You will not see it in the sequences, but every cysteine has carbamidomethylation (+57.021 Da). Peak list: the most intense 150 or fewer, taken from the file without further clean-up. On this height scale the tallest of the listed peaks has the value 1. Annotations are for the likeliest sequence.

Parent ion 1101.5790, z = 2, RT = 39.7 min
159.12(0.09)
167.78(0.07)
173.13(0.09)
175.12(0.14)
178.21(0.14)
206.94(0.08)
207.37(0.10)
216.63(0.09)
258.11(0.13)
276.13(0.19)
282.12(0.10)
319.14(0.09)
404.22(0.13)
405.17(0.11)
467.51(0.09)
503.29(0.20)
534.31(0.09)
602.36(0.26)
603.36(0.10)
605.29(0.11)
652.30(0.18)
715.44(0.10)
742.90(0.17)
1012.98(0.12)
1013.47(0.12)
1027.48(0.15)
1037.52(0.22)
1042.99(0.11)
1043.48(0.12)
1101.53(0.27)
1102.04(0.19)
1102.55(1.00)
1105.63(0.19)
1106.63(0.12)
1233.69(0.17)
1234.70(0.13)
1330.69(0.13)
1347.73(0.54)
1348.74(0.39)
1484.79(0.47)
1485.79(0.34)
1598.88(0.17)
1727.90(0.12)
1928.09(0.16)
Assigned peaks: 175.12 [y1+]; 404.22 [y4+]; 503.29 [y5+]; 602.36 [y6+]; 715.44 [y7+]; 1105.63 [y10+]; 1233.69 [y11+]; 1347.73 [y12+]; 1484.79 [y13+]; 742.90 [y13++]; 605.29 [b5+]; 1330.69 [y12-NH3+]; 173.13 [a2+]; 258.11 [int. QE]; 276.13 [int. FQ]; 405.17 [int. FQE]; 603.36 [y6+ isotope]; 1106.63 [y10+ isotope]; 1234.70 [y11+ isotope]; 1348.74 [y12+ isotope]; 1485.79 [y13+ isotope]
Best candidate: SIFQELHNQNYLIVVATGR
Confidence in the match: firm, 99%
Alternatives: none
Mods: none | Precursor error: -7.2 ppm | Explained intensity: 52% | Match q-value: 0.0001 | Source protein: Cof-like hydrolase (Fjoh_2727, A5FGB8) | Protein's organism: Flavobacterium johnsoniae | Observed mass: 2201.143 Da | Stretches of unproven order: S1-E5, N10-L12, A16-G18

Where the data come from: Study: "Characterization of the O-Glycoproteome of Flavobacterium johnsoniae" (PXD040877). The biological material was derived from Flavobacterium johnsoniae UW101. The enzyme used for digestion was trypsin. Measurements were performed with Orbitrap Fusion Lumos as the instrument.